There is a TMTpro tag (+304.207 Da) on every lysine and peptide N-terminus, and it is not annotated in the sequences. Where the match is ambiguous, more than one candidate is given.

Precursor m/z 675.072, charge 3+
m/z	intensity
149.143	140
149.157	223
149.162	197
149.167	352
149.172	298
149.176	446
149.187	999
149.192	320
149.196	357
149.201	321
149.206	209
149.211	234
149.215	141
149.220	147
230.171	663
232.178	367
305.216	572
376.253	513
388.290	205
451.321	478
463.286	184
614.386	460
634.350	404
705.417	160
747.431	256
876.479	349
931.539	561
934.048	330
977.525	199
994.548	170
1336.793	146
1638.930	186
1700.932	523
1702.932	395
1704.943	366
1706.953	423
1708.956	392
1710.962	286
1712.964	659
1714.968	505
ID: ASGNLETKYK 99%
Molecular formula: C72[13C]21H154N16[15N]6O26
Calculated mass: 2022.1931 Da
Explained intensity: 25%
Bond coverage: 8 of 9
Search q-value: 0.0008
Source protein: Non-selective voltage-gated ion channel VDAC3 (Vdac3, Q60931)
Measured neutral mass: 2022.194 Da
Fragment matches:
451.32 y1
614.39 y2
376.25 b1
463.29 b2
634.35 b4
747.43 b5
876.48 b6
977.53 b7
705.42 b8²⁺
305.22 whole tag

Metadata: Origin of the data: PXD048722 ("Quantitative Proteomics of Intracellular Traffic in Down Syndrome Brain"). The sample is from Mus musculus. Sample conditions: strain: Ts65Dn x B6C3F1 offspring; material: cerebral cortex synaptic fraction; extract: Triton-insoluble synaptic fraction. The sample was digested using trypsin. The measurements were made on Orbitrap Fusion.